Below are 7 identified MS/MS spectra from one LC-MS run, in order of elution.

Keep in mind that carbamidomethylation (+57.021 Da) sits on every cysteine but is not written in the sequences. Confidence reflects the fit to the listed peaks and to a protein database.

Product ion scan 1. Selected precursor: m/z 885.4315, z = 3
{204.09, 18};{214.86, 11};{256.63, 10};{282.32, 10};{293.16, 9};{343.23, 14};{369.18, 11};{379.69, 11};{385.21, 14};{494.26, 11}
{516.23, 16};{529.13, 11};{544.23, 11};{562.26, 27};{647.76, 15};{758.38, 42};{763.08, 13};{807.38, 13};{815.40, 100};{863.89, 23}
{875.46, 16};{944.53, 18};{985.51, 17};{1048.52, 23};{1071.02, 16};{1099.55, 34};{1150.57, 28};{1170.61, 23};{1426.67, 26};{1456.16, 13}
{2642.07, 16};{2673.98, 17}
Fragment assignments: 562.26 y5 | 758.38 y7 +PV | 379.69 y7(2+) | 815.40 y8 +G | 985.51 y10 +GL | 1099.55 y11 +N | 1170.61 y12 +A | 516.23 b5 | 863.89 b18(2+) | 369.18 b4-H2O
Rank 1: SGLEEPGKDGDGQTLANGLGPVGESNR - 0.90

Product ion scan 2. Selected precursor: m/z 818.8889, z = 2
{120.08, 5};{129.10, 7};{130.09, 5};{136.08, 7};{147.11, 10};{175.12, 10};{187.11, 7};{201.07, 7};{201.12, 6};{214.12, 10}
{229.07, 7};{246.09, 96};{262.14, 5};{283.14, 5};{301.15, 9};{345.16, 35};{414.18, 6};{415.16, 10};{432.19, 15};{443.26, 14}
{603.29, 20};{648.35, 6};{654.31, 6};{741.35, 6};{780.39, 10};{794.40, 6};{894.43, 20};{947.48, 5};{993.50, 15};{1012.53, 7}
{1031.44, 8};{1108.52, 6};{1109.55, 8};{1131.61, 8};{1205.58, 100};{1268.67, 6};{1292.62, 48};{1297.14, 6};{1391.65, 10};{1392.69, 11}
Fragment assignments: 175.12 y1 +R | 780.39 y6 | 894.43 y7 +N | 993.50 y8 +V | 1108.52 y9 +D | 1205.58 y10 +P | 603.29 y10(2+) | 1292.62 y11 +S | 246.09 b2 +MN | 345.16 b3 +V | 432.19 b4 +S | 229.07 b2-NH3 | 415.16 b4-NH3 | 187.11 int VS | 214.12 int NV | 283.14 int NVS-H2O | 301.15 int NVS | 136.08 Imm-Y
Rank 1: MNVSPDVNYEELAR - 0.99

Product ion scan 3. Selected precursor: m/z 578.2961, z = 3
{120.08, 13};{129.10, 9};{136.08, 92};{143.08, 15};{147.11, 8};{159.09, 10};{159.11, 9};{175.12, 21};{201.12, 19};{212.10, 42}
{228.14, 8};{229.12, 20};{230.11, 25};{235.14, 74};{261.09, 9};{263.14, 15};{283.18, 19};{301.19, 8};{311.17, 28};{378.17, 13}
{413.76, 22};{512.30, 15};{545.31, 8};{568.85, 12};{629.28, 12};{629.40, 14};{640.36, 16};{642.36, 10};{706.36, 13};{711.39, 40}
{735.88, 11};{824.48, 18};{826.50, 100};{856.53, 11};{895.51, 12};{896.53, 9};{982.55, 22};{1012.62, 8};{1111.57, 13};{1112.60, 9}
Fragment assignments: 175.12 y1 +R | 512.30 y4 +SIH | 640.36 y5 +Q | 711.39 y6 +A | 824.48 y7 +I | 895.51 y8 +A | 982.55 y9 +S | 1111.57 y10 +E | 735.88 y13(2+) +DLM | 263.14 b2 +YV | 378.17 b3 +D | 235.14 a2 | 201.12 int SI | 229.12 int DL | 261.09 int ME | 136.08 Imm-Y
Rank 1: YVDLMESAIAQSIHR - 0.99

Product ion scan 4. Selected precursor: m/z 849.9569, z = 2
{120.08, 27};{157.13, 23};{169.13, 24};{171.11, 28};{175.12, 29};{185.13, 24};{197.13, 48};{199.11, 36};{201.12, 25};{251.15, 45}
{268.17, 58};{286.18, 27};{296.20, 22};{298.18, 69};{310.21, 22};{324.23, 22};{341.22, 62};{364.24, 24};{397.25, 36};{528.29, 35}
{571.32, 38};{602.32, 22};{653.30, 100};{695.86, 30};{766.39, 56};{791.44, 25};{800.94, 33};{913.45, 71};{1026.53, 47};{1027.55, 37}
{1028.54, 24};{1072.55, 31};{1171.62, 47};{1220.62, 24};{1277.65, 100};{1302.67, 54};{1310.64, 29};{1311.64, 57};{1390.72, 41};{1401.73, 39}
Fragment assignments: 341.22 y3 +PPK | 602.32 y6 +SSS | 1072.55 y10 | 1171.62 y11 +V | 1302.67 y12 +M | 1401.73 y13 +V | 199.11 b2 +TP | 298.18 b3 +V | 397.25 b4 +V | 528.29 b5 +M | 171.11 a2 | 296.20 int PVV
Rank 1: TPVVMVDEILSSSPPK - 0.90

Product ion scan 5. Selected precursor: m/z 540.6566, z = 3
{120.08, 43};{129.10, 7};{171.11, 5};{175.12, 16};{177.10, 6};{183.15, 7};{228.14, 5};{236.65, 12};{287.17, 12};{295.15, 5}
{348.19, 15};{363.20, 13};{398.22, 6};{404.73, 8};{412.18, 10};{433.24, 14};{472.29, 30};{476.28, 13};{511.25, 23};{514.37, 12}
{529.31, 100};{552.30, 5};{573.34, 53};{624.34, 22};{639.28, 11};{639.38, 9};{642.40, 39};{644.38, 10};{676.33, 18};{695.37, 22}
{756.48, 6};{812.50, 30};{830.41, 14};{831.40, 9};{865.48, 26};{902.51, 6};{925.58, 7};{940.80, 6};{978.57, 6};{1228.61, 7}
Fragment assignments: 175.12 y1 +R | 472.29 y4 +PVT | 236.65 y4(2+) | 529.31 y5 +G | 642.40 y6 +L | 812.50 y8 +GL | 925.58 y9 +L | 412.18 b5 | 511.25 b6 +V | 624.34 b7 +L | 695.37 b8 +A | 865.48 b10 +LG | 978.57 b11 +L | 228.14 y4-NH3(2+) | 171.11 int AV
Rank 1: PEGGAVLALGLLGPVTR - 0.90

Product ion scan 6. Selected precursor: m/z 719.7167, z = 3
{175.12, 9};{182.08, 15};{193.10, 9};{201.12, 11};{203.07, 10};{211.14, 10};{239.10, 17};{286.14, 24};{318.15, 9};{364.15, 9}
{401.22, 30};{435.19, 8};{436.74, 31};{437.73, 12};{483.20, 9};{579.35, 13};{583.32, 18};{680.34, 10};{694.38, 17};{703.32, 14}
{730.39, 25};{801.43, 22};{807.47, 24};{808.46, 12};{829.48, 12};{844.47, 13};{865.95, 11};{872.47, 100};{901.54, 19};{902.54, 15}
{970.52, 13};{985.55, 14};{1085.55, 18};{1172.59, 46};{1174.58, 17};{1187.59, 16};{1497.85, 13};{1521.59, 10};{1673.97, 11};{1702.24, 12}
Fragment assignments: 579.35 y5 | 694.38 y6 +D | 807.47 y7 +L | 970.52 y8 +Y | 1085.55 y9 +D | 1172.59 y10 +S | 583.32 b5 | 730.39 b6 +F | 801.43 b7 +A | 401.22 b7(2+) | 872.47 b8 +A | 436.74 b8(2+) | 985.55 b9 +I | 1187.59 b11 +SD | 844.47 a8 | 201.12 int IS | 203.07 int SD | 211.14 int PL | 364.15 int DTF | 435.19 int DTFA
Rank 1: SRPLEFAAISDYLDTFALK - 0.99

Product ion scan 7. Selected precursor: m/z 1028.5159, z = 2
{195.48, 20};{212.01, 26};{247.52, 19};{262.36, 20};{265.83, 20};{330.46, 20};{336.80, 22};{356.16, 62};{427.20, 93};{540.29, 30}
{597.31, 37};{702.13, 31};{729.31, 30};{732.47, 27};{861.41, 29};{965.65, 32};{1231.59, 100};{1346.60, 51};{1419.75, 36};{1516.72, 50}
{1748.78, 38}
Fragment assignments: 861.41 y7 | 1231.59 y10 +PCL | 1346.60 y11 +D | 1516.72 y13 +GL | 356.16 b3 +(pyro)-QFP | 427.20 b4 +A | 540.29 b5 +L | 597.31 b6 +G
Rank 1: (pyro)-QFPALGLDPCLLEDELDK - 0.90

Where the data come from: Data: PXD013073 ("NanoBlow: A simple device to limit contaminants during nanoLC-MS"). Organism: Mus musculus. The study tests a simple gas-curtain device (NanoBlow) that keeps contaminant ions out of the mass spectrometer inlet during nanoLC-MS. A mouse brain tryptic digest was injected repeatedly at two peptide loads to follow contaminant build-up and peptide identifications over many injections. Sample details: material: brain tryptic digest; dose: 100 ng peptide injected. Digestion enzyme: trypsin. Mass spectrometer: Q Exactive. Fragmentation method: HCD.